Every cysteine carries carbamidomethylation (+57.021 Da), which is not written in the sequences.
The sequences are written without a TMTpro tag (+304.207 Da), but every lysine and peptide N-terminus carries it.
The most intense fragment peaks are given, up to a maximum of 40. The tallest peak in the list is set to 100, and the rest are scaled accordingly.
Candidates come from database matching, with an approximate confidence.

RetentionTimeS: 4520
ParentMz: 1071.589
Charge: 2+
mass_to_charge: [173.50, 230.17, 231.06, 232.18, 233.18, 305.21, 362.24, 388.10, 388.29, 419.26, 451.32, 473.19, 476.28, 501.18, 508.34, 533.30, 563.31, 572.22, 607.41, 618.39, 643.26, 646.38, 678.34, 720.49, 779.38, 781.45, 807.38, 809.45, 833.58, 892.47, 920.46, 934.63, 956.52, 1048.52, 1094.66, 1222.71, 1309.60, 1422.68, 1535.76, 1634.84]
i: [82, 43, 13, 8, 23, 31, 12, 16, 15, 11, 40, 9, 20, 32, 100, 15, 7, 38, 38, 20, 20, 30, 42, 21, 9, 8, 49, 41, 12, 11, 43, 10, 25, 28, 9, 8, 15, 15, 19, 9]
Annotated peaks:
451.32,y_1 +K
508.34,y_2 +G
607.41,y_3 +V
720.49,y_4 +L
833.58,y_5 +L
934.63,y_6 +T
1094.66,y_7 +C
1222.71,y_8 +Q
362.24,b_1 +G
476.28,b_2 +N
563.31,b_3 +S
678.34,b_4 +D
807.38,b_5 +E
920.46,b_6 +L
1048.52,b_7 +Q
1309.60,b_9 +CT
1422.68,b_10 +L
1535.76,b_11 +L
1634.84,b_12 +V
779.38,a_5
892.47,a_6
305.21,tag ion
Match: GNSDELQCTLLVGK [0.99]
Elemental formula: C79[13C]14H158N20[15N]4O30S
Theoretical neutral mass: 2141.1647 Da
Bond coverage: 13 of 13
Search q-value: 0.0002
Source protein: RIMS-binding protein 2 (Rimbp2, Q9JIR1)
Residues: 372-385
Taxon: Rattus norvegicus
Order taken from the database: none

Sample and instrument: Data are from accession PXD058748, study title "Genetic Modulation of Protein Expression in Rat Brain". The sample was prepared from Rattus norvegicus. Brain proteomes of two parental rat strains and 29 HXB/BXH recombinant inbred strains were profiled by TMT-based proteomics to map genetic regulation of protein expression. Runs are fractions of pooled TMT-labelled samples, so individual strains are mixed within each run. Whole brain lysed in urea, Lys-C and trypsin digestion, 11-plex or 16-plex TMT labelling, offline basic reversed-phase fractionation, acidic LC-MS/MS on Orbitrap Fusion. Sample conditions: material: whole brain. Proteins were cut into peptides with trypsin. Recorded with HCD fragmentation (instrument: Orbitrap Fusion).